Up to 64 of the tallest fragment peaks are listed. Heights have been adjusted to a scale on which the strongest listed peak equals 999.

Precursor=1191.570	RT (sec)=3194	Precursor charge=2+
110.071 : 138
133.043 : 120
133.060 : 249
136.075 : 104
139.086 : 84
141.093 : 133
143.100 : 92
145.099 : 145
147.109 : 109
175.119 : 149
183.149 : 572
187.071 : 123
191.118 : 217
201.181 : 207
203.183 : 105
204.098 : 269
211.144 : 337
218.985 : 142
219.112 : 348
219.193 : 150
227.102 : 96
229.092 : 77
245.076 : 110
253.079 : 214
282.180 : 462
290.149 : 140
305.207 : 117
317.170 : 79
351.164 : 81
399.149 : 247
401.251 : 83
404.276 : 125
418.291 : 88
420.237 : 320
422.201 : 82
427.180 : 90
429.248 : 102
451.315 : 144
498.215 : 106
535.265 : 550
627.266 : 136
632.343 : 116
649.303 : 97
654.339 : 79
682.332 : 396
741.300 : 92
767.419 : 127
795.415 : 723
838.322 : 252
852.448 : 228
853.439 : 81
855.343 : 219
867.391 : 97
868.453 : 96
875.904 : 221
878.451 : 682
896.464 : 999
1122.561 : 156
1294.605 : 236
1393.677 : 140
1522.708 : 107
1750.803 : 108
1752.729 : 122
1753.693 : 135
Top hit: [iTRAQ8plex]-DDFLTPEGDVENNPIAFAN [almost certain]
Modifications: an iTRAQ 8-plex tag on the N-terminus; Chemical formula: C98[13C]7H156N25[15N]O37; Theoretical neutral mass: 2381.1330 Da; Matched intensity: 65%; Protein's organism: Penaeus vannamei; Observed mass: 2381.125 Da; Residues the ladder does not order: P6-E7, G8-D9, P14-I15
Ions assigned: 896.46 b5, 795.42 b4, 878.45 b5-H2O, 183.15 internal PI-CO, 535.27 b2, 282.18 internal PIA, 682.33 b3, 219.11 internal AF, 211.14 internal PI, 420.24 b1, 204.10 y2, 133.06 y1, 399.15 internal PEGD, 1294.61 b9, 191.12 internal AF-CO, 1122.56 b7, 1393.68 b10, 290.15 internal AFA, 767.42 a4, 187.07 y2-NH3, 632.34 y6, 1750.80 b13, 1522.71 b11, 498.22 internal PEGDV, 429.25 internal PIAF, 227.10 internal PE, 422.20 y4, 351.16 y3, 654.34 a3, 229.09 internal NN

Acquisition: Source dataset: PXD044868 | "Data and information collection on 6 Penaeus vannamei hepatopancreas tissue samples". The sample is from Penaeus vannamei. Sample conditions: material: hepatopancreas; treatment: white spot syndrome virus infection; time: 12 h post infection. Proteolysis was carried out with trypsin. Instrument of acquisition: Q Exactive HF.